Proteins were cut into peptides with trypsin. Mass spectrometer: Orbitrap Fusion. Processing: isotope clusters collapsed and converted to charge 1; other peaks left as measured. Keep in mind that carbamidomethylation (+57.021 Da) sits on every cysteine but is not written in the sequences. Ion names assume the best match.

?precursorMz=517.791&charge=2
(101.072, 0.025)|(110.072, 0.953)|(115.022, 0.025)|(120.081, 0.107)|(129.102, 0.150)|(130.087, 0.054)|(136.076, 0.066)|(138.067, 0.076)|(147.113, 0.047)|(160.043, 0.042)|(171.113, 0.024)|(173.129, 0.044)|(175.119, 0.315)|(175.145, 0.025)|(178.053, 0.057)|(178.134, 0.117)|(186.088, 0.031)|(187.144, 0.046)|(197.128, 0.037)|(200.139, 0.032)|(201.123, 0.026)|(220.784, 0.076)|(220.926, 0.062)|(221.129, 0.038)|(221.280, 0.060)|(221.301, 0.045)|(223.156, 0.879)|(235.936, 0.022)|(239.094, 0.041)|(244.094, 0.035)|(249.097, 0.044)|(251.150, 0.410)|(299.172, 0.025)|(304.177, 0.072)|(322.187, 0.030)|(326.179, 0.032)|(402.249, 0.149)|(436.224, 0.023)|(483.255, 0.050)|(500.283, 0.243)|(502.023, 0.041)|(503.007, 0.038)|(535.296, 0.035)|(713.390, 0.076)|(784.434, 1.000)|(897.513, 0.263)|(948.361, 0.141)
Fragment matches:
y1 +R: 175.12
y4 +PVE: 500.28
y6 +NV: 713.39
y7 +A: 784.43
y8 +I: 897.51
b2 +HI: 251.15
b3 +A: 322.19
b4 +N: 436.22
b5 +V: 535.30
y4-NH3: 483.26
b3-H2O: 304.18
a2: 223.16
internal AN: 186.09
internal VP: 197.13
internal IAN: 299.17
imm. H: 110.07
Sequence: HIANVPVER [secure]
Theoretical neutral mass: 1033.5669 Da
Share of listed intensity explained: 71%
Residues the ladder does not order: P6-E8